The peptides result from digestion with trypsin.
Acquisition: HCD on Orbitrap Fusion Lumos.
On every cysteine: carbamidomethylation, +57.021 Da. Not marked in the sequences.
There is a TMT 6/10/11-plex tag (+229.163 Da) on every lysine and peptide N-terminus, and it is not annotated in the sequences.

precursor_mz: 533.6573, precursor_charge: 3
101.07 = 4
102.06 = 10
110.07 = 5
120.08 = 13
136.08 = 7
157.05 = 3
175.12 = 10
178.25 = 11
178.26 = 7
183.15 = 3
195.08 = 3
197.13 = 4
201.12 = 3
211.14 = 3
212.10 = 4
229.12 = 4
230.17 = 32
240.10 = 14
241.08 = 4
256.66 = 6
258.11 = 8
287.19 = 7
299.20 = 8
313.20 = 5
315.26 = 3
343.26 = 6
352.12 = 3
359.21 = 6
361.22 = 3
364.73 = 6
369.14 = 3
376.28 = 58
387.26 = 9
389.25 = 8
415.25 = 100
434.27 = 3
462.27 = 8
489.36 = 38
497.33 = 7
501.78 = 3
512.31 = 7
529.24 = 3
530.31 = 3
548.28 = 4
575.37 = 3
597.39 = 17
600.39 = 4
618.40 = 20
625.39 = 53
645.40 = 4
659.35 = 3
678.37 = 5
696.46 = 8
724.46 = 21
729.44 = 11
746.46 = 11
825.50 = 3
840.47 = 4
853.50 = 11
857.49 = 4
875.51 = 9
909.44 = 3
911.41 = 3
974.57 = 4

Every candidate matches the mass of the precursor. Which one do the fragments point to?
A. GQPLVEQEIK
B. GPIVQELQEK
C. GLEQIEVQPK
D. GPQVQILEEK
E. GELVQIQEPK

Candidate A: GQPLVEQEIK. Compare the matched b and y ions: 12 for A, 7 for B, 3 for C, 3 for D and 2 for E.

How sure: 99%
Assigned peaks: 101.07 (imm. Q) | 102.06 (imm. E) | 183.15 (internal PL-CO) | 201.12 (internal VE-CO) | 211.14 (internal PL) | 229.12 (internal VE) | 230.17 (cleaved tag) | 240.10 (internal EQ-H2O) | 258.11 (internal EQ) | 287.19 (b1) | 364.73 (y4-H2O(2+)) | 376.28 (y1) | 387.26 (a2) | 415.25 (b2) | 489.36 (y2) | 512.31 (b3) | 597.39 (a4) | 600.39 (y3-H2O) | 618.40 (y3) | 625.39 (b4) | 696.46 (a5) | 724.46 (b5) | 729.44 (y4-NH3) | 746.46 (y4) | 825.50 (a6) | 853.50 (b6) | 857.49 (y5-H2O) | 875.51 (y5) | 974.57 (y6)